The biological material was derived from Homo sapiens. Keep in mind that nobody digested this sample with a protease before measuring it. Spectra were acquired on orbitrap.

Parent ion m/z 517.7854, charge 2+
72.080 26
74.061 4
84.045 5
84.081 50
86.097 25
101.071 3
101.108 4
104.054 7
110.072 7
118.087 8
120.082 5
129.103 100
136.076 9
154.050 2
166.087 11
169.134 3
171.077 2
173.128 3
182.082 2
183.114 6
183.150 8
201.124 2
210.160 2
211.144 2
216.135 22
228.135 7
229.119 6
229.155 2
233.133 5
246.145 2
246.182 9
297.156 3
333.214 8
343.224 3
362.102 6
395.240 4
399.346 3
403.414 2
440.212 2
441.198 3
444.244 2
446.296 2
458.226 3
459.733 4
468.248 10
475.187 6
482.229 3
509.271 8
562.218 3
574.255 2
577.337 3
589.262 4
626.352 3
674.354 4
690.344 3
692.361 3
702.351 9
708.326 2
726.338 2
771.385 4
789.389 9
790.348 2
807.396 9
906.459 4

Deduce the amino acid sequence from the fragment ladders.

At charge 2+, a precursor m/z of 517.7854 gives a neutral mass of 1033.556 Da.

Reading the y ions from the C-terminus, with water plus a proton (19.018) as the start:
y1 118.087: +99.069 = V
y2 246.182: +128.095 = K
y3 333.214: +87.032 = S
y4 446.296: +113.082 = L/I
y5 577.337: +131.041 = M
y6 692.361: +115.024 = D
y7 807.396: +115.035 = D
y8 906.459: +99.063 = V
Subtract the last y ion from the whole peptide (MH+): 128.10 = K

Starting from a proton (1.007), the b series reads from the N-terminus:
b ion 458.226: +457.219 = a gap, not read here
b ion 589.262: +131.036 = M
b ion 702.351: +113.089 = L/I
b ion 789.389: +87.038 = S
MH+ minus water minus the last b ion: 227.16 = a gap that could be K + V

matched_peptide = KVDDMLSKV; calculated_mass = 1033.548 Da. Caveat: nothing in these steps tells L from I.

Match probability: 0.99
Annotated peaks: immonium V (72.080) | immonium K-NH3 (84.081) | immonium L/I (86.097) | a1 (101.108) | immonium M (104.054) | y1 (118.087) | b2-H2O (210.160) | b2-NH3 (211.144) | y2-NH3 (229.155) | y2 (246.182) | y3 (333.214) | int(DDM) (362.102) | b4-H2O (440.212) | b4-NH3 (441.198) | y4 (446.296) | b4 (458.226) | int(DDML) (475.187) | parent-NH3++ (509.271) | y5 (577.337) | b5 (589.262) | y6-H2O (674.354) | y6 (692.361) | b6 (702.351) | b7-H2O (771.385) | b7 (789.389) | y7 (807.396) | y8 (906.459)